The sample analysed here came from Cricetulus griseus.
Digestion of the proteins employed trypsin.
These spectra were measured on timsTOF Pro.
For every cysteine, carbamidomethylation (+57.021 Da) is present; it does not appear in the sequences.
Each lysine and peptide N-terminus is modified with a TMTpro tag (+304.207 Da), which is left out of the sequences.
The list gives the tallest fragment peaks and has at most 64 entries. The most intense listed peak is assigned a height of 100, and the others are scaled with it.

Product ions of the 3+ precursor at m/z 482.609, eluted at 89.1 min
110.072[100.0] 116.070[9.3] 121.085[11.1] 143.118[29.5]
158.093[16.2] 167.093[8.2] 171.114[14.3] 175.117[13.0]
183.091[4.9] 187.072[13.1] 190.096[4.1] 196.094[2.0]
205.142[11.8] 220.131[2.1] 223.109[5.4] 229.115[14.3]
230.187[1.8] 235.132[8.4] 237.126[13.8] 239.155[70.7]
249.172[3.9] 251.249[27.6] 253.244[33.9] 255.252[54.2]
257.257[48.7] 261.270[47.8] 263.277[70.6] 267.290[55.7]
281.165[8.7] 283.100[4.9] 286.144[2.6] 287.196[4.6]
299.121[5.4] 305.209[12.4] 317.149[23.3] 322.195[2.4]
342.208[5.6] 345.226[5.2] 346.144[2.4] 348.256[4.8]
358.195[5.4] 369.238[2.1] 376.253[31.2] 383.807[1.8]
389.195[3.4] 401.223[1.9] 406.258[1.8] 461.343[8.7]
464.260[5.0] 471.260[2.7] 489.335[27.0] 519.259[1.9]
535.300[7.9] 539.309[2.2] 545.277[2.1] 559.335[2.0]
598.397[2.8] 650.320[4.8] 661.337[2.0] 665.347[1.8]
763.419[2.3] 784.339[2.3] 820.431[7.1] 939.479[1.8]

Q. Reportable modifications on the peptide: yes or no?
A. None.

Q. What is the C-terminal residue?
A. Residue: arginine (R).

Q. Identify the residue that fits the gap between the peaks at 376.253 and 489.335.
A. The observed gap, 113.082, agrees with the residue mass of leucine or isoleucine (L/I), 113.084.

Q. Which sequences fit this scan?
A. {"ALHGLDAAAFR": 0.99}

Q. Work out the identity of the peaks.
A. 110.072 [imm. H] | 158.093 [y1-NH3+] | 175.117 [y1+] | 317.149 [y6-NH3++] | 342.208 [b4++] | 348.256 [a1+] | 376.253 [b1+] | 461.343 [a2+] | 464.260 [y4+] | 489.335 [b2+] | 535.300 [y5+] | 598.397 [a3+] | 650.320 [y6+] | 763.419 [y7+] | 820.431 [y8+] | 939.479 [y9-H2O+]

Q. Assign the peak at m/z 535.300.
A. What appears at m/z 535.300 is y5+, namely the last 5 residues (AAAFR), charge 1+.

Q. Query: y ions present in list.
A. y1, y4, y5, y6, y7 and y8.

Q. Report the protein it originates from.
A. Nucleoside diphosphate-linked moiety X motif 6 (I79_014240, G3HTL2), residues 58 to 68 (other genes whose proteins hold it: 1).

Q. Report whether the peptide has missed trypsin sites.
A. Missed cleavages: none.